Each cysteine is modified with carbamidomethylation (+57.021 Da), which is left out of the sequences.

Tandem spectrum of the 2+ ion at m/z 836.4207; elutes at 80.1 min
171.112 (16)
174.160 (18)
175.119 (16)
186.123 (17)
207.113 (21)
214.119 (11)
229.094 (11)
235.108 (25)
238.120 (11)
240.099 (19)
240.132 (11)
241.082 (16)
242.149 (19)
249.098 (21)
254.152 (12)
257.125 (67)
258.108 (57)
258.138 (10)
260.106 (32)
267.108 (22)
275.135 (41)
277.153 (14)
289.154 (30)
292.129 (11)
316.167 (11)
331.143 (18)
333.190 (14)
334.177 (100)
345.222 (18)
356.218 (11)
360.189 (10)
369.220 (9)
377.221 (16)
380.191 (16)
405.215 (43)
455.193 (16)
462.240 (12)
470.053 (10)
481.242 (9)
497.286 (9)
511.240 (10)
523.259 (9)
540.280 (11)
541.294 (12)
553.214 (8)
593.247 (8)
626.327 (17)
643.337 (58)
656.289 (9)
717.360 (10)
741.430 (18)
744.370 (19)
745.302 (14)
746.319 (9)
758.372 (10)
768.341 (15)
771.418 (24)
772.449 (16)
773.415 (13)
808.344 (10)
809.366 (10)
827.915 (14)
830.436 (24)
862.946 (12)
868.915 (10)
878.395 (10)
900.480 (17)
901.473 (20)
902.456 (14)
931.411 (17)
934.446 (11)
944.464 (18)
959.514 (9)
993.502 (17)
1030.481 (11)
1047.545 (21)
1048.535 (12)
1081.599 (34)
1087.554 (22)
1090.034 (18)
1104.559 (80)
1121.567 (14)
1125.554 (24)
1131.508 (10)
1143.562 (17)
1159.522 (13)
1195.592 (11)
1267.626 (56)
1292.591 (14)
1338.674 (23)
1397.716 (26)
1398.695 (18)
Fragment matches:
ion	m/z
y(2) +QQ	275.135
y(6)	643.337
y(8) +EK	900.480
y(9) +F	1047.545
y(10) +G	1104.559
y(11) +Y	1267.626
y(12) +A	1338.674
b(2) +GI	171.112
b(3) +Y	334.177
b(4) +A	405.215
b(13)	1397.716
y(2)-H2O	257.125
y(2)-NH3	258.108
y(7)-H2O 2+	377.221
y(10)-NH3	1087.554
b(3)-H2O	316.167
b(11)-H2O	1195.592
parent-NH3 2+	827.915
internal AYG	292.129
internal YAYG	455.193
Interpretation: GIYAYGFEKPSAIQQ
Probability correct: 99%
Close rivals: none in contention
Modifications: none; Theoretical neutral mass: 1670.8304 Da; Precursor mass error: -2.1 ppm; Backbone bonds with an ion: 8 of 14; Neutral mass: 1670.827 Da; Peptide ends: one end was not made by the enzyme

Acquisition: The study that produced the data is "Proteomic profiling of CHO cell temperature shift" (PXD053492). Sampled organism(s): Cricetulus griseus. The sample: strain: CHO-K1 (monoclonal antibody producing); material: cells; medium: SFM-II; treatment: 37 °C (no shift). The protease here was trypsin. MS2 spectra: HCD, acquired on Orbitrap Eclipse.